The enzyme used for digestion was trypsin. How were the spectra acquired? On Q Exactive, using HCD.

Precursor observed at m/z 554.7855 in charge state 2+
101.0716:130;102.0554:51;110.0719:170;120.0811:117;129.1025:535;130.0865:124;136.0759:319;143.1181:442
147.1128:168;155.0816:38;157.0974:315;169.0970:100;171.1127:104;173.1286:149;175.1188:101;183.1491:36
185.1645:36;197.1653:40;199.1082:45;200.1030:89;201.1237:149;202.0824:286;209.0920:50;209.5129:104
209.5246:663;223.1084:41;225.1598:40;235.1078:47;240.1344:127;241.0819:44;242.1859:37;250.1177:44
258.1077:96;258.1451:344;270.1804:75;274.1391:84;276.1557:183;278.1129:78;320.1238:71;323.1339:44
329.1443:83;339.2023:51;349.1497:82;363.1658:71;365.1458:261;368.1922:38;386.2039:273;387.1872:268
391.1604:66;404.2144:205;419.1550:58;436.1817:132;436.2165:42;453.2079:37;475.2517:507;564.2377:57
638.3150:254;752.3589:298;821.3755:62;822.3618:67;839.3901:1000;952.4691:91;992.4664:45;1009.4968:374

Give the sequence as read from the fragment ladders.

The uncharged mass of the precursor at m/z 554.7855 (2+) is 1107.556 Da.

y series, C-terminal end first, starting from the mass of water plus a proton (19.018):
y1 147.1128: +128.0950 = K
y2 276.1557: +129.0429 = E
y3 404.2144: +128.0587 = Q
y4 475.2517: +71.0373 = A
y5 638.3150: +163.0633 = Y
y6 752.3589: +114.0439 = N
y7 839.3901: +87.0312 = S
y8 952.4691: +113.0790 = L/I
y9 1009.4968: +57.0277 = G
What is left from the last y ion to MH+: 99.07 = V

Reading the b ions from the N-terminus, with a proton (1.007) as the start:
b(n) 157.0974: +156.0901 = perhaps R, or G + V (order unknown)
b(n) 270.1804: +113.0830 = L/I

Answer: the peptide is VGISNYAQEK, with calculated mass 1107.556 Da. The ladders do not distinguish L from I.

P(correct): 0.99
Fragment matches:
147.1128	y1
276.1557	y2
404.2144	y3
475.2517	y4
638.3150	y5
752.3589	y6
839.3901	y7
952.4691	y8
1009.4968	y9
157.0974	b2
270.1804	b3
130.0865	y1-NH3
258.1451	y2-H2O
386.2039	y3-H2O
387.1872	y3-NH3
821.3755	y7-H2O
822.3618	y7-NH3
992.4664	y9-NH3
339.2023	b4-H2O
129.1025	a2
242.1859	a3
143.1181	internal-GI-CO
171.1127	internal-GI
173.1286	internal-IS-CO
200.1030	internal-AQ
201.1237	internal-IS
202.0824	internal-SN
235.1078	internal-YA
250.1177	internal-NY-CO
258.1077	internal-QE
278.1129	internal-NY
329.1443	internal-AQE
349.1497	internal-NYA
363.1658	internal-YAQ
365.1458	internal-SNY
436.1817	internal-SNYA
101.0716	immonium Q
102.0554	immonium E
136.0759	immonium Y